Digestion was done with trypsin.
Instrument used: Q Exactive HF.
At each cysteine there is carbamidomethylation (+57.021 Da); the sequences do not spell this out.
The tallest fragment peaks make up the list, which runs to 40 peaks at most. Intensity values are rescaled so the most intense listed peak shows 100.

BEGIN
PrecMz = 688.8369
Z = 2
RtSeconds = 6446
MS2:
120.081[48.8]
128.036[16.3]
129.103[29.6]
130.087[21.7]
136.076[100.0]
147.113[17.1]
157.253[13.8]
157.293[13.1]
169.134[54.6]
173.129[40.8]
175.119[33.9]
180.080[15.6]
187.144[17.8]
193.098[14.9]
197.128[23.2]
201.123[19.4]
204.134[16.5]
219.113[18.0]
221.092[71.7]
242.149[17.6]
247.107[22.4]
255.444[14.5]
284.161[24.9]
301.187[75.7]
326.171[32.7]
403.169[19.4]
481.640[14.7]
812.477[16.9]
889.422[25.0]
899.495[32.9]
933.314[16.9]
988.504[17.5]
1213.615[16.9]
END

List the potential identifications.
- YGAPVELCWPGK [0.99]

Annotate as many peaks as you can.
136.076 is Y immonium, 301.187 is y3, 221.092 is b2, 169.134 is int PV-CO, 326.171 is int PVE, 129.103 is y1-H2O, 889.422 is y7, 284.161 is y3-NH3, 197.128 is int PV, 130.087 is y1-NH3, 147.113 is y1, 1213.615 is y11, 204.134 is y2, 193.098 is a2

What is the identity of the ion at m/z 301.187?
The ion observed at m/z 301.187 is y3. It represents the last 3 residues (PGK), charge 1+.

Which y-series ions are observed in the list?
y1, y2, y3, y7 and y11.

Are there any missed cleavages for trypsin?
Missed cleavages: none.

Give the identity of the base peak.
That peak, m/z 136.076, is Y immonium: the immonium ion of tyrosine.